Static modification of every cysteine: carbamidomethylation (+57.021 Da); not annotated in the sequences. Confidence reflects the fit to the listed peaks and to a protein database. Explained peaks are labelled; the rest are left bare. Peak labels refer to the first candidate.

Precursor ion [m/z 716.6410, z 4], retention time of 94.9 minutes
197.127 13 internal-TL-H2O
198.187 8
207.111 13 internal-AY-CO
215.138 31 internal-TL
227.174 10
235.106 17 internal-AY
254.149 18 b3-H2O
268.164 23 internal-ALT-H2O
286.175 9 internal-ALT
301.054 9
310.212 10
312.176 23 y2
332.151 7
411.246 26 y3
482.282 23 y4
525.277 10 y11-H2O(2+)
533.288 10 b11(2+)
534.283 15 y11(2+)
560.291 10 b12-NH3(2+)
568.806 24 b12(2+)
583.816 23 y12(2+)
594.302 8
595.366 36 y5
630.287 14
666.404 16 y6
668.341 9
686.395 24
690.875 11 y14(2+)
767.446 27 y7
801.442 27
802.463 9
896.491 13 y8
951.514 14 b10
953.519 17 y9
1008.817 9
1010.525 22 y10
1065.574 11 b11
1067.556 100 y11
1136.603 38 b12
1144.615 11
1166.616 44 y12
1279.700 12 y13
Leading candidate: GTLSIAHSIANAYALTIVGGGETALAVHR
Confidence in the match: 99%
Also possible: none
Mods: none
Explained intensity: 81%
Bonds covered: 16 of 28
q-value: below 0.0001
Protein's organism: Nitrospira moscoviensis

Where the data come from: Sampled organism(s): Nitrospira moscoviensis. The sample: run type: fraction series; strain: M-1; genome: NZ_CP011801.1; material: cells; medium: NOB mineral salts medium with nitrite; setting: membrane bioreactor, steady state; extract: soluble protein fraction, high pH reversed-phase fractionated; fraction: high pH fraction 8. The peptides come from proteins digested with trypsin. The measurements were made on Q Exactive.